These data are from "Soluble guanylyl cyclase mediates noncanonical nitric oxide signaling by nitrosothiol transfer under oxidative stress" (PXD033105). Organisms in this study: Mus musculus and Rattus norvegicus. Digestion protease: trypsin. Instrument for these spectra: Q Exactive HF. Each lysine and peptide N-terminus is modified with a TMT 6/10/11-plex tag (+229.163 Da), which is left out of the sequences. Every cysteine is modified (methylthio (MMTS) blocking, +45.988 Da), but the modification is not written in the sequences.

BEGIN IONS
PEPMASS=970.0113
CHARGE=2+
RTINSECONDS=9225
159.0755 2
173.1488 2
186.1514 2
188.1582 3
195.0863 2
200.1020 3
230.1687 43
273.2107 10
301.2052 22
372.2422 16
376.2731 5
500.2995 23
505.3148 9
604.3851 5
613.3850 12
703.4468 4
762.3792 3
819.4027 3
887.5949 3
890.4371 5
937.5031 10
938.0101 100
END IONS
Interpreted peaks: y1+ at 376.27; y2+ at 505.31; y3+ at 604.39; y4+ at 703.45; b1+ at 301.21; b2+ at 372.24; b3+ at 500.30; b4+ at 613.39; b5+ at 762.38; b6+ at 819.40; b7+ at 890.44; a1+ at 273.21; precursor-CH4SO++ at 938.01; int. AQ at 200.10; cleaved tag at 230.17
Peptide call: AAQLCGAGM[Oxidation]AAVVEK
How sure: high
Chemical formula: C76[13C]8H145N19[15N]2O24S3 | Theoretical neutral mass: 1938.0143 Da | Backbone bonds with an ion: 11 of 14 | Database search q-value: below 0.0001 | Measured neutral mass: 1938.008 Da